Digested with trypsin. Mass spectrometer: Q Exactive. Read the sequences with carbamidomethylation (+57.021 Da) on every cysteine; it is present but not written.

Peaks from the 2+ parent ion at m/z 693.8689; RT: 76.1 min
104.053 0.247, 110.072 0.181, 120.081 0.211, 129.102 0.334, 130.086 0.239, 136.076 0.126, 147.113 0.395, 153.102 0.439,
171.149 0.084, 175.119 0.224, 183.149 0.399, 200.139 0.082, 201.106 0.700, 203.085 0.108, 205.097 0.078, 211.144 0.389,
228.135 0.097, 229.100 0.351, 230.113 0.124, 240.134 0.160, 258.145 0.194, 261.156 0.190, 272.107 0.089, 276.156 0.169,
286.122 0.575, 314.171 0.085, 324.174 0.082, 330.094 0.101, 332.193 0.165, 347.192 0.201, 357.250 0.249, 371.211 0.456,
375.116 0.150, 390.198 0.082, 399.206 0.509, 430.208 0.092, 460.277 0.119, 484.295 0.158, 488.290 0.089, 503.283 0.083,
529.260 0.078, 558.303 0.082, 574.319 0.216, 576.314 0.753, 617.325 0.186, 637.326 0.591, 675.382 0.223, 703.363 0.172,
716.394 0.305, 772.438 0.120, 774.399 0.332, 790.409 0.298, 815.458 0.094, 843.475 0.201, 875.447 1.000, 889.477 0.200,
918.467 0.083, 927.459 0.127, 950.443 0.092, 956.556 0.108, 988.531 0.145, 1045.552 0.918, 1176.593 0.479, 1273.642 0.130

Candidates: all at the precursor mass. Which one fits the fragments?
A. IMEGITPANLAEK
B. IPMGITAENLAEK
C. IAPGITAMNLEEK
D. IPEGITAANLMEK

Option B. Matched b and y ions per candidate: 9 for A, 16 for B, 4 for C and 6 for D.

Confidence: almost certain
Fragment assignments: y1 at 147.113; y2 at 276.156; y3 at 347.192; y4 at 460.277; y5 at 574.319; y6 at 703.363; y7 at 774.399; y8 at 875.447; y9 at 988.531; y10 at 1045.552; y11 at 1176.593; y12 at 1273.642; y12²⁺ at 637.326; b2 at 211.144; b4 at 399.206; b9 at 927.459; y1-H2O at 129.102; y1-NH3 at 130.086; y2-H2O at 258.145; b3-H2O at 324.174; a2 at 183.149; a4 at 371.211; internal NL-CO at 200.139; internal PM-CO at 201.106; internal NL at 228.135; internal PM at 229.100; internal PMG at 286.122; internal LAE at 314.171; M immonium at 104.053
Another precursor seems to contribute: MATQLAGQVMPIK, 2+, precursor 694.38. Ions: b2 at 203.085; y3 at 357.250; y4 at 488.290; y7 at 772.438; y8 at 843.475; y9 at 956.556